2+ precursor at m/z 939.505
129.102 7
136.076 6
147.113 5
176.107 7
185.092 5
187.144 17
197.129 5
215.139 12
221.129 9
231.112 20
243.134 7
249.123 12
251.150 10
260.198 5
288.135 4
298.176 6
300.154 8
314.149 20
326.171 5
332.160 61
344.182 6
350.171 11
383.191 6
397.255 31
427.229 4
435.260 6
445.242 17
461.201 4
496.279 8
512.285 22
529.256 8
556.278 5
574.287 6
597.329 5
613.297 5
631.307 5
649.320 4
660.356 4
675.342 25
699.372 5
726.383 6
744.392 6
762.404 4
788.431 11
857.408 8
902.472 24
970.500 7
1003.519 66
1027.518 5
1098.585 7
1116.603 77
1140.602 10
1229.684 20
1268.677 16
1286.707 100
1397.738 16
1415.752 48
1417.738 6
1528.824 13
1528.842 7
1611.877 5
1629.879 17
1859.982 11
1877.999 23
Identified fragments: 147.11 (y1+ +K), 260.20 (y2+ +L), 397.26 (y3+ +H), 512.29 (y4+ +D), 675.34 (y5+ +Y), 788.43 (y6+ +I), 902.47 (y7+ +N), 1003.52 (y8+ +T), 1116.60 (y9+ +L), 1229.68 (y10+ +L), 1286.71 (y11+ +G), 1415.75 (y12+ +E), 1528.84 (y13+ +L), 1629.88 (y14+ +T), 249.12 (b2+ +FT), 350.17 (b3+ +T), 649.32 (b6+ +LEG), 762.40 (b7+ +L), 129.10 (y1-H2O+), 1098.59 (y9-H2O+), 1397.74 (y12-H2O+), 699.37 (y12-H2O++), 1611.88 (y14-H2O+), 231.11 (b2-H2O+), 332.16 (b3-H2O+), 445.24 (b4-H2O+), 574.29 (b5-H2O+), 631.31 (b6-H2O+), 744.39 (b7-H2O+), 221.13 (a2+), 1878.00 (p+), 187.14 (internal TL-CO), 197.13 (internal TL-H2O), 215.14 (internal TL), 243.13 (internal LE), 251.15 (internal HL), 300.15 (internal LEG), 326.17 (internal TLE-H2O), 344.18 (internal TLE), 136.08 (immonium Y)
Proposed sequence: FTTLEGLLTNIYDHLK
ID confidence: confident, 99%
PTMs: none
Elemental formula: C87H136N20O26
Calculated mass: 1876.9935 Da
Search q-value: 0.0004
Protein match: Zinc finger ZPR1-type domain-containing protein (NEMVEDRAFT_v1g186301, A7S6J5)
Precursor neutral mass: 1876.995 Da

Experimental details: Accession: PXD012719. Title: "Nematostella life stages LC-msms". Sample organism: Nematostella vectensis. Protein digestion was performed with trypsin. MS/MS acquired on Q Exactive. Processing: isotope clusters collapsed and converted to charge 1; other peaks left as measured.